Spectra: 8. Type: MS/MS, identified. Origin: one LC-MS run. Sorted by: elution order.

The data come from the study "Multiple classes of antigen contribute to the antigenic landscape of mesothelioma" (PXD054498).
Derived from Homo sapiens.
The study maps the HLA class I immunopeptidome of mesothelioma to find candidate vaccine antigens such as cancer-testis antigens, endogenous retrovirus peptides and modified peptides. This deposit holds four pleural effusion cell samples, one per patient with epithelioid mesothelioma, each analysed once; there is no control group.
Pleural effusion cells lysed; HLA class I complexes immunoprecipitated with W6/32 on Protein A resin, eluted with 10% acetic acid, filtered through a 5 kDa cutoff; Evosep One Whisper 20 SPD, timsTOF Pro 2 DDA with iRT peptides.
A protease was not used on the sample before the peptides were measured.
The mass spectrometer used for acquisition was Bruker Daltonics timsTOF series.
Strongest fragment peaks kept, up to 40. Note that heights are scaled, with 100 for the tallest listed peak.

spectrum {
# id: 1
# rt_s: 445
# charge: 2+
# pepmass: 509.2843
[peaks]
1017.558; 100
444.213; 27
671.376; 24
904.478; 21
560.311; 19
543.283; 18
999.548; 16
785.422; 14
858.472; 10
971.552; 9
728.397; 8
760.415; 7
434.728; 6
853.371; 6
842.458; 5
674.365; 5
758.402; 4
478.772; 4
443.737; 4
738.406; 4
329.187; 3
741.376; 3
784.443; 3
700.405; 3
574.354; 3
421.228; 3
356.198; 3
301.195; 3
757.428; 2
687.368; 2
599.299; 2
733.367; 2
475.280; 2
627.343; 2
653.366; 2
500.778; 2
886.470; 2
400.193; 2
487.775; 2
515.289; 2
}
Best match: TRADVKGGTL (confidence 99%)
Interpreted peaks: 475.280 is y5, 574.354 is y6, 760.415 is y8, 329.187 is b3, 444.213 is b4, 543.283 is b5, 671.376 is b6, 728.397 is b7, 785.422 is b8, 886.470 is b9, 443.737 is b9²⁺, 653.366 is b6-H2O, 356.198 is b7-NH3²⁺, 434.728 is b9-H2O²⁺, 301.195 is a3, 515.289 is a5, 700.405 is a7, 757.428 is a8, 858.472 is a9, 500.778 is prec-NH3²⁺, 1017.558 is prec

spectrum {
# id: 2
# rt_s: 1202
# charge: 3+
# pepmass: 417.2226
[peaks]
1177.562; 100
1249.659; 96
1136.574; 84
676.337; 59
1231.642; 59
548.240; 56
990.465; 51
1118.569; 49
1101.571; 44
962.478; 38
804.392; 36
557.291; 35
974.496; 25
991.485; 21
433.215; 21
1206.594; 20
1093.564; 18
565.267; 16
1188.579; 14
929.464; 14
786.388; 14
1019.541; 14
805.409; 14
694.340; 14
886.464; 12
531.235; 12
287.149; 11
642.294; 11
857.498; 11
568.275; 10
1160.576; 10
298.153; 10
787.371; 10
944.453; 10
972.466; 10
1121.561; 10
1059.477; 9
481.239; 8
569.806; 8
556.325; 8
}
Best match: FREDKQWKL (confidence 99%)
Interpreted peaks: 433.215 is b3, 548.240 is b4, 676.337 is b5, 804.392 is b6, 990.465 is b7, 1118.569 is b8, 556.325 is y4-H2O, 929.464 is y7-NH3, 287.149 is b2-NH3, 786.388 is b6-H2O, 787.371 is b6-NH3, 972.466 is b7-H2O, 962.478 is a7, 1249.659 is prec, 805.409 is b6 iso1, 991.485 is b7 iso1

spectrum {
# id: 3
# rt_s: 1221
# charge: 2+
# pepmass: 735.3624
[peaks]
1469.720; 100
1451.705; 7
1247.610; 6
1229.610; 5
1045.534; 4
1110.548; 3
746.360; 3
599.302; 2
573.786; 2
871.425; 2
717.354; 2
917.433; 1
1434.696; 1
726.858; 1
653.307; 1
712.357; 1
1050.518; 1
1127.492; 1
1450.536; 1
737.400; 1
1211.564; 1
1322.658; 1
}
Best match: GFRTHFGGGKTTGF (confidence 90%)
Interpreted peaks: 871.425 is y9, 599.302 is b5, 746.360 is b6, 917.433 is b9, 1045.534 is b10, 573.786 is b11²⁺, 1247.610 is b12, 1229.610 is b12-H2O, 726.858 is prec-NH3²⁺, 1469.720 is prec

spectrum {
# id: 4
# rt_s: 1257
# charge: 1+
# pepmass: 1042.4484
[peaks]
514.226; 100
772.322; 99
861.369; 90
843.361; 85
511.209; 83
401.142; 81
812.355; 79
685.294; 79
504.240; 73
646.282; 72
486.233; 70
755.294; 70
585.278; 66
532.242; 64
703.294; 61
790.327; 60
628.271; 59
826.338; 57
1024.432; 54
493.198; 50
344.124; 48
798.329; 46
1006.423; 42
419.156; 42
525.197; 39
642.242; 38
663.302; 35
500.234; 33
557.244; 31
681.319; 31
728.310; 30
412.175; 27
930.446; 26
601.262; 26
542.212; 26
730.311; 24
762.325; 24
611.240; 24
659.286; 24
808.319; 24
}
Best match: ETMGINGSAY (confidence 99%)
Interpreted peaks: 511.209 is y5, 681.319 is y7, 812.355 is y8, 419.156 is b4, 532.242 is b5, 646.282 is b6, 703.294 is b7, 790.327 is b8, 861.369 is b9, 493.198 is y5-H2O, 663.302 is y7-H2O, 514.226 is b5-H2O, 628.271 is b6-H2O, 685.294 is b7-H2O, 772.322 is b8-H2O, 843.361 is b9-H2O, 504.240 is a5, 1024.432 is prec-H2O

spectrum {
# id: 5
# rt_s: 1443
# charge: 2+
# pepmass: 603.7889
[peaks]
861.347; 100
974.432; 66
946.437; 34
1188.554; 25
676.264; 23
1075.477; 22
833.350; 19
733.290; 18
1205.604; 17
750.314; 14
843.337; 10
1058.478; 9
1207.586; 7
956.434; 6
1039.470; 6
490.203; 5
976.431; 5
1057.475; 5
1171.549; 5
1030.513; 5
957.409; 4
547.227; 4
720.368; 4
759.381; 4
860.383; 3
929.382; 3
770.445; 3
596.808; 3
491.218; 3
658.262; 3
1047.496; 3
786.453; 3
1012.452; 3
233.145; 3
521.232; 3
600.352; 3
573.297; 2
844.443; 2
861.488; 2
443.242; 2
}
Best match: SRMDGEGQLTL (confidence 99%)
Interpreted peaks: 233.145 is y2, 490.203 is b4, 547.227 is b5, 676.264 is b6, 733.290 is b7, 861.347 is b8, 974.432 is b9, 1075.477 is b10, 658.262 is b6-H2O, 843.337 is b8-H2O, 957.409 is b9-NH3, 1057.475 is b10-H2O, 833.350 is a8, 946.437 is a9, 1047.496 is a10

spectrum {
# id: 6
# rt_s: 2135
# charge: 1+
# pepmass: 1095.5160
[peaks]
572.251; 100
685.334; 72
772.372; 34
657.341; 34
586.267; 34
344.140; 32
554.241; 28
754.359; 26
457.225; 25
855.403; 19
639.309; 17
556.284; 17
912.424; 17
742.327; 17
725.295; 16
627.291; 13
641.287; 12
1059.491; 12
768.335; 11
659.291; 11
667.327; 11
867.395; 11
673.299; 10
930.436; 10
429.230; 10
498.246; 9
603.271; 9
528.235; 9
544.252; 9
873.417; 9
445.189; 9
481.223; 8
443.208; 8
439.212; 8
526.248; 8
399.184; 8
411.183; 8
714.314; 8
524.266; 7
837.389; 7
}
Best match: EVVEDISTGF (confidence 99%)
Interpreted peaks: 411.183 is y4, 524.266 is y5, 768.335 is y7, 867.395 is y8, 457.225 is b4, 572.251 is b5, 685.334 is b6, 772.372 is b7, 873.417 is b8, 930.436 is b9, 554.241 is b5-H2O, 667.327 is b6-H2O, 754.359 is b7-H2O, 855.403 is b8-H2O, 912.424 is b9-H2O, 429.230 is a4, 544.252 is a5, 657.341 is a6, 344.140 is int. VED, 443.208 is int. VVED, 445.189 is int. EDIS

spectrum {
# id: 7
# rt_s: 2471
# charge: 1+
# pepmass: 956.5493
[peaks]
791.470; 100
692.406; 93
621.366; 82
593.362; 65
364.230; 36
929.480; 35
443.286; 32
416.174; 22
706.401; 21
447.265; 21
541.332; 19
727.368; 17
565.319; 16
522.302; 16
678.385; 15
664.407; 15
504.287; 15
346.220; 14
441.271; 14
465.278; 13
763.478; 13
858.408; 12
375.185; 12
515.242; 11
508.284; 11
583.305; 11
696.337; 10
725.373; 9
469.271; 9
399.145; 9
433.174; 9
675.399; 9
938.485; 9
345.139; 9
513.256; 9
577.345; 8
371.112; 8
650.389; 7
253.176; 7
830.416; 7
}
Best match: HIITGVAVF (confidence 99%)
Interpreted peaks: 706.401 is y7, 364.230 is b3, 465.278 is b4, 522.302 is b5, 621.366 is b6, 692.406 is b7, 791.470 is b8, 447.265 is b4-H2O, 504.287 is b5-H2O, 664.407 is a7, 763.478 is a8
Probable second peptide in the scan: TQDAVPLTL, 1+, precursor 957.52. Ions: 345.139 is b3, 416.174 is b4, 443.286 is y4, 515.242 is b5, 725.373 is b7

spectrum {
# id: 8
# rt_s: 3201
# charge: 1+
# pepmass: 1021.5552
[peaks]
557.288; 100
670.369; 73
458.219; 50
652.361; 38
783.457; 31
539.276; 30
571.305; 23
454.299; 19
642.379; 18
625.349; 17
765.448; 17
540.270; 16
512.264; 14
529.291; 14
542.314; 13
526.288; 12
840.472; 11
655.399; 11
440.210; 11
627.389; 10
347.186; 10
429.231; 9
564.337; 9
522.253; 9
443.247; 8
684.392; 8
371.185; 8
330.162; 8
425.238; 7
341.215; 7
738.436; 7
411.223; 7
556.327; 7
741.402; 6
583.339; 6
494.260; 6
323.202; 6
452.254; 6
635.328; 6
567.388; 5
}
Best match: SELQVLLGY (confidence 99%)
Interpreted peaks: 564.337 is y5, 330.162 is b3, 458.219 is b4, 557.288 is b5, 670.369 is b6, 783.457 is b7, 840.472 is b8, 440.210 is b4-H2O, 539.276 is b5-H2O, 652.361 is b6-H2O, 765.448 is b7-H2O, 529.291 is a5, 642.379 is a6, 341.215 is int. LQV, 371.185 is int. ELQ, 454.299 is int. LQVL, 540.270 is b5-H2O iso1